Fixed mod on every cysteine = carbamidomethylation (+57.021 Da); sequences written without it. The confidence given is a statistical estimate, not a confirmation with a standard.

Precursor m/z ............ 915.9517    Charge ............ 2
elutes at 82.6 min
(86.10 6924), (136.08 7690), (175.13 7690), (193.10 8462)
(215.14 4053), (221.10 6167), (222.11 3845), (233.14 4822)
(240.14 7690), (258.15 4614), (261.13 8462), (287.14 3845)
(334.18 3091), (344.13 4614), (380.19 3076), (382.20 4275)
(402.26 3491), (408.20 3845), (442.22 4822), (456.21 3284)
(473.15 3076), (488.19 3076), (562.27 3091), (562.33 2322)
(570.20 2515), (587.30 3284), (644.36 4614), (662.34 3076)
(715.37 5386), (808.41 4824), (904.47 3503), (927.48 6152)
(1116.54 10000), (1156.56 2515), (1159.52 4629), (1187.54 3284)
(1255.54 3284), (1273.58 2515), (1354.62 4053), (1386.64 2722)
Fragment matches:
644.36	y5
904.47	y7
1116.54	y9
258.15	b3
715.37	b7
927.48	b9
1187.54	b11
287.14	y2-17
240.14	b3-18
442.22	b5-18
344.13	int(PDM)
Best hit: VSAMAVRPDMENILER
P(correct): 90%
Other contenders: none close
Modified residues: none | Mass error: -13.1 ppm | Matched intensity: 32% | Cleavages seen: 4 of 15 | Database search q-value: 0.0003 | Order taken from the database: V1-A3, M4-R7, P8-D9, M10-E11, N12-R16

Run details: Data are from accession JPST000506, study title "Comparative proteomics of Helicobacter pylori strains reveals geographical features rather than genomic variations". The sample: organism: Helicobacter pylori. Digestion: trypsin.